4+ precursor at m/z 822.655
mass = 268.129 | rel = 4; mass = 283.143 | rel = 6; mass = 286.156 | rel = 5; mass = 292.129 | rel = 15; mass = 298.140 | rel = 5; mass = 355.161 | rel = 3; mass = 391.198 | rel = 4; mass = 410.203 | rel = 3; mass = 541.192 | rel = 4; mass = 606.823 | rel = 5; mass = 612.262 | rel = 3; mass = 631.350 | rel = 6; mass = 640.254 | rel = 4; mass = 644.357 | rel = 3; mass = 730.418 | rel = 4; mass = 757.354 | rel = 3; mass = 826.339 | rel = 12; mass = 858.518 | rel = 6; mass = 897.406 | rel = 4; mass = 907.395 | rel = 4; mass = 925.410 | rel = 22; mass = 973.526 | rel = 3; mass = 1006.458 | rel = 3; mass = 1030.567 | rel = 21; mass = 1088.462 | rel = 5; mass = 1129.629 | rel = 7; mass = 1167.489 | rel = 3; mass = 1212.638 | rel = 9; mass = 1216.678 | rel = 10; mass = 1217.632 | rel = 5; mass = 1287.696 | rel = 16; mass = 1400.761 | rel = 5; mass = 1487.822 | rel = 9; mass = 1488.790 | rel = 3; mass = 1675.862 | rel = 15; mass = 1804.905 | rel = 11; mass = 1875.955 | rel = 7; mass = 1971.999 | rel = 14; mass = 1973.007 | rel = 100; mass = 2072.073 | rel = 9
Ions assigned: a2 = 283.143, int VW = 286.156, int YQ = 292.129, int PAE = 298.140, int PAEG = 355.161, int VYQ = 391.198, b4 = 541.192, a5 = 612.262, y6 = 631.350, b5 = 640.254, y13^2+ = 644.357, y7 = 730.418, b6 = 826.339, y8 = 858.518, a7 = 897.406, b7-H2O = 907.395, b7 = 925.410, y9 = 973.526, y10 = 1030.567, b8 = 1088.462, y11 = 1129.629, y12 = 1216.678, y13 = 1287.696, y14 = 1400.761, y15 = 1487.822, y17 = 1675.862, y18 = 1804.905, y19 = 1875.955, y20 = 1973.007, y21 = 2072.073
Putative IDs:
* FYDDVWVYQVPAEGMSLASVGDKVNSVVGR - high
Modifications: none
Chemical formula: C148H223N37O46S
Theoretical neutral mass: 3286.5969 Da
Share of listed intensity explained: 86%
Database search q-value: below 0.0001
From protein: Uncharacterized protein (SMACR_03236, A0A8S9A1E8)
Organism: Sordaria macrospora
Order taken from the database: F1-D4, G14-M15, N25-R30

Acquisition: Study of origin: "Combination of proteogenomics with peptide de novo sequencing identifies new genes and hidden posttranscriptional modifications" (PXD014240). The biological material was derived from Sordaria macrospora. Sample conditions: strain: R19027 (wild type); genotype: wild type; genome: PRJNA391581; material: mycelium; time: 7 days; medium: BMM liquid medium; method: trypsin digestion, pH 8. The protein sample was treated with trypsin for digestion.